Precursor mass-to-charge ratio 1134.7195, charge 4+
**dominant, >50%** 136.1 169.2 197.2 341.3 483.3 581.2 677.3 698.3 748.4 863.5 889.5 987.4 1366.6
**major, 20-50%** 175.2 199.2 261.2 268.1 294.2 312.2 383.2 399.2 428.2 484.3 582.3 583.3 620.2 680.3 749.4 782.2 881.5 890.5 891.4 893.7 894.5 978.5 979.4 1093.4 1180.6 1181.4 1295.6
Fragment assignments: no assignments
Proposed sequence: no reliable match
Observed mass: 4534.849 Da

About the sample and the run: Taxon: Mus musculus. The instrument was Orbitrap Fusion Lumos. Fragments were measured at unit resolution, so match them within 0.5 m/z.